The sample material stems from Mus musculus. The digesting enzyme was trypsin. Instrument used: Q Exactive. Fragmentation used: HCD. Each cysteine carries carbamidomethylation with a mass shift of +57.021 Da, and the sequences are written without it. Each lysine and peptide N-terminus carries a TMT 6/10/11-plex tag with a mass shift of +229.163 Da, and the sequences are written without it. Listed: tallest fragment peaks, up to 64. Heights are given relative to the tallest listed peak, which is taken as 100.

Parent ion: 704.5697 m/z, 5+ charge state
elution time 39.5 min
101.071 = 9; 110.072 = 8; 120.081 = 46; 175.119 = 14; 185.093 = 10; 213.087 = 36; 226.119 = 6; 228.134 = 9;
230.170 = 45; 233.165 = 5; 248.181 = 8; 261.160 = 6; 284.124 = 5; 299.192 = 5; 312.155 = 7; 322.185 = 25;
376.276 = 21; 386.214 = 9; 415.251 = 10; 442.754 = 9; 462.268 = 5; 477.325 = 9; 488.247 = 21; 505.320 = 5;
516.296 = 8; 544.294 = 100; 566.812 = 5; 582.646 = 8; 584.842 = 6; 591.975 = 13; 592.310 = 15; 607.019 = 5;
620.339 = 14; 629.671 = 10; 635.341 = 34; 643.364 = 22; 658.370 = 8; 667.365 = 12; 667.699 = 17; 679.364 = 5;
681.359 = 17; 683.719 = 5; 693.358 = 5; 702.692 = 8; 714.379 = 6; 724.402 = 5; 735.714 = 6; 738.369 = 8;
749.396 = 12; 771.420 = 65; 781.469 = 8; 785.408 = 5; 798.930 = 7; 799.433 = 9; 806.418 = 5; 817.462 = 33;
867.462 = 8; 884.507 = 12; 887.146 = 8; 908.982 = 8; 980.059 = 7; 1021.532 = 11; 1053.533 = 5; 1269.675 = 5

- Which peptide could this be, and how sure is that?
  1. GGAEVQIFAPDVPQM(ox)HVIDHTKGEPSER, firm

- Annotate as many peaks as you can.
  101.07 = imm(Q) | 110.07 = imm(H) | 120.08 = imm(F) | 175.12 = y1 | 185.09 = int PS | 213.09 = int PD | 226.12 = int PQ | 228.13 = int VQ | 230.17 = tag ion | 233.17 = int IF-CO | 261.16 = int IF | 284.12 = int APD | 312.16 = int PDV | 415.25 = b3 | 488.25 = y4 | 516.30 = a4 | 544.29 = b4 | 566.81 = y8++ | 635.34 = y9++ | 643.36 = b5 | 702.69 = y16+++ | 735.71 = y17+++ | 749.40 = y11++ | 771.42 = b6 | 798.93 = y12++ | 799.43 = y12++ 13C | 867.46 = y13++ | 884.51 = b7 | 1021.53 = y16-CH4SO++ | 1053.53 = y16++ | 1269.68 = y9

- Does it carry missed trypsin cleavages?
  Yes, 1: after K22.

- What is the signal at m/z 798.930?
  Ion: y12++. m/z: 798.930. Corresponds to the last 12 residues (VIDHTKGEPSER), charge 2+.